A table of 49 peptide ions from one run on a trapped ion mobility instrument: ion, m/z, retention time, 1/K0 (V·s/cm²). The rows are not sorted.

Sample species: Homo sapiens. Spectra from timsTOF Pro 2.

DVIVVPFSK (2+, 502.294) RT 72.1 min; 1/K0 = 0.852
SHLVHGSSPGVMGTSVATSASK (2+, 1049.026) RT 38.5 min; 1/K0 = 1.259
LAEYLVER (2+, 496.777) RT 52.7 min; 1/K0 = 0.872
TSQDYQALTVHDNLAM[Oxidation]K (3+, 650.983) RT 51.5 min; 1/K0 = 0.941
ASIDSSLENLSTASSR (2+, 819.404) RT 61.4 min; 1/K0 = 1.072
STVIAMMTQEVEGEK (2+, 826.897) RT 78.3 min; 1/K0 = 1.113
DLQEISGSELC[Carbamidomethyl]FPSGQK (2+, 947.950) RT 73.9 min; 1/K0 = 1.146
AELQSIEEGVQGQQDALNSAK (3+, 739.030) RT 65.1 min; 1/K0 = 1.018
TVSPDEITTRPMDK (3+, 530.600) RT 45.7 min; 1/K0 = 0.855
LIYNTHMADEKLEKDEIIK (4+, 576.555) RT 57.1 min; 1/K0 = 0.905
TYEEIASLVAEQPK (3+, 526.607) RT 71.5 min; 1/K0 = 0.858
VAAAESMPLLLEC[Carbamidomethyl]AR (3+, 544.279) RT 77.8 min; 1/K0 = 0.866
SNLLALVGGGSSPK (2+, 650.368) RT 71.0 min; 1/K0 = 1.045
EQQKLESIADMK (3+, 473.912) RT 45.5 min; 1/K0 = 0.831
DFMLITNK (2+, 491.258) RT 66.1 min; 1/K0 = 0.851
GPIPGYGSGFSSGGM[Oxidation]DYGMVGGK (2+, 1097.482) RT 70.3 min; 1/K0 = 1.196
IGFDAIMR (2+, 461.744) RT 60.5 min; 1/K0 = 0.802
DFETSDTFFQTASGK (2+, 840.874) RT 72.2 min; 1/K0 = 1.069
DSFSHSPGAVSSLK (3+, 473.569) RT 43.0 min; 1/K0 = 0.835
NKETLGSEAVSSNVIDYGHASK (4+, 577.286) RT 51.4 min; 1/K0 = 0.908
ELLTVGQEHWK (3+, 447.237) RT 55.3 min; 1/K0 = 0.808
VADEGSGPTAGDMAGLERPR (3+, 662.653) RT 49.8 min; 1/K0 = 0.955
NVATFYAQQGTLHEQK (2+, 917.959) RT 48.1 min; 1/K0 = 1.196
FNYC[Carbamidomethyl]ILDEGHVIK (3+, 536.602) RT 67.7 min; 1/K0 = 0.855
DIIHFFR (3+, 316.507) RT 69.6 min; 1/K0 = 0.735
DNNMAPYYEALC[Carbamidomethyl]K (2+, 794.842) RT 66.9 min; 1/K0 = 1.049
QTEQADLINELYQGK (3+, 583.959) RT 72.7 min; 1/K0 = 0.877
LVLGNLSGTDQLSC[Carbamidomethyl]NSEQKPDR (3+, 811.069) RT 60.4 min; 1/K0 = 0.982
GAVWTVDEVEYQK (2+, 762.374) RT 64.4 min; 1/K0 = 1.029
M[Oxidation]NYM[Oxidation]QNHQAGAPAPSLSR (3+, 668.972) RT 35.3 min; 1/K0 = 0.889
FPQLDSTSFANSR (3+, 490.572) RT 64.3 min; 1/K0 = 0.812
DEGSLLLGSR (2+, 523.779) RT 58.5 min; 1/K0 = 0.878
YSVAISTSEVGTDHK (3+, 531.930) RT 47.7 min; 1/K0 = 0.866
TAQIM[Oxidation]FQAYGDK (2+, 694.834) RT 53.7 min; 1/K0 = 0.994
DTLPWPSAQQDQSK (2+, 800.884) RT 60.7 min; 1/K0 = 1.058
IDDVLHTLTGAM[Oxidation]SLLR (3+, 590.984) RT 85.1 min; 1/K0 = 0.856
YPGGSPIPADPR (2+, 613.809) RT 49.1 min; 1/K0 = 0.955
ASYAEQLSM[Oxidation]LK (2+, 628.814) RT 57.4 min; 1/K0 = 0.975
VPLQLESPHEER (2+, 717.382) RT 44.6 min; 1/K0 = 1.027
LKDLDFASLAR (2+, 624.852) RT 64.3 min; 1/K0 = 0.970
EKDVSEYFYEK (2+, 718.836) RT 50.1 min; 1/K0 = 0.992
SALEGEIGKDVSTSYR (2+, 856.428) RT 54.2 min; 1/K0 = 1.159
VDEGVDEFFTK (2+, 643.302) RT 66.9 min; 1/K0 = 0.946
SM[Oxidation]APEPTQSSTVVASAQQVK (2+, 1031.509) RT 49.9 min; 1/K0 = 1.194
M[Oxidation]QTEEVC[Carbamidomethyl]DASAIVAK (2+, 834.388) RT 52.1 min; 1/K0 = 1.104
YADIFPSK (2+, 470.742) RT 54.6 min; 1/K0 = 0.837
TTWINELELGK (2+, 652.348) RT 76.8 min; 1/K0 = 0.965
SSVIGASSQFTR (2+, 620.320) RT 48.6 min; 1/K0 = 0.950
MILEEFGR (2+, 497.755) RT 64.2 min; 1/K0 = 0.851